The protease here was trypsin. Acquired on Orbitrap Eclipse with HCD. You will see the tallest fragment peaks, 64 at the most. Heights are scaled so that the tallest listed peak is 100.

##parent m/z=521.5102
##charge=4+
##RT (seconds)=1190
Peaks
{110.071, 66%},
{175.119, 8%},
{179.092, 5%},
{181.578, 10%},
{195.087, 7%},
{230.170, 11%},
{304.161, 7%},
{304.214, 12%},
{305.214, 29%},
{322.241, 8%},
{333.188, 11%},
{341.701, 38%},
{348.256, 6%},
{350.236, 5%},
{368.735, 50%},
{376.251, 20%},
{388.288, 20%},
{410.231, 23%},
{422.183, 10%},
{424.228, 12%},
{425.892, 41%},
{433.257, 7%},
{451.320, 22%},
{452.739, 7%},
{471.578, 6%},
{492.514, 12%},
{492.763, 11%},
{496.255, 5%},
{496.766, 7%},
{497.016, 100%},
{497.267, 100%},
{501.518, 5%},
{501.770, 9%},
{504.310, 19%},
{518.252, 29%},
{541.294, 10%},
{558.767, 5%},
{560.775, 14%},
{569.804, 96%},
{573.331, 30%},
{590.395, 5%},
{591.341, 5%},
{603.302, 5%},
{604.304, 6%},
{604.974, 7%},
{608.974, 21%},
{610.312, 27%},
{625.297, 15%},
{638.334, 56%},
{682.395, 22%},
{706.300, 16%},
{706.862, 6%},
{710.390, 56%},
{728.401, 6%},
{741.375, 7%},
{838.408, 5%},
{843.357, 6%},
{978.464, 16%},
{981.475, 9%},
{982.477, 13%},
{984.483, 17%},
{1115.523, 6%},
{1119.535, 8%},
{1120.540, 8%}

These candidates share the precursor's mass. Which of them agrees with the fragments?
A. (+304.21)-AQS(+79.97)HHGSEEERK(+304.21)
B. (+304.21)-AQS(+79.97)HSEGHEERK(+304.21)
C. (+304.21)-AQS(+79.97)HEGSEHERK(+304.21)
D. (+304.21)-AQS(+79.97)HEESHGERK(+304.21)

Final answer: A, (+304.21)-AQS(+79.97)HHGSEEERK(+304.21).

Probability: 99%
Assignments: 451.320 = y1; 304.214 = y2++; 368.735 = y3++; 433.257 = y4++; 541.294 = y6++; 569.804 = y7++; 638.334 = y8++; 425.892 = y8+++; 706.862 = y9++; 471.578 = y9+++; 376.251 = b1; 504.310 = b2; 590.395 = y2-NH3; 741.375 = y10-H3PO4++; 573.331 = b3-H3PO4; 710.390 = b4-H3PO4; 424.228 = b5-H3PO4++; 452.739 = b6-H3PO4++; 496.255 = b7-H3PO4++; 1120.540 = b8-H3PO4; 560.775 = b8-H3PO4++; 625.297 = b9-H3PO4++; 348.256 = a1; 497.016 = precursor-H3PO4++++; 195.087 = int. HG; 110.071 = immonium H; 305.214 = whole tag; 497.267 = precursor-H3PO4++++ isotope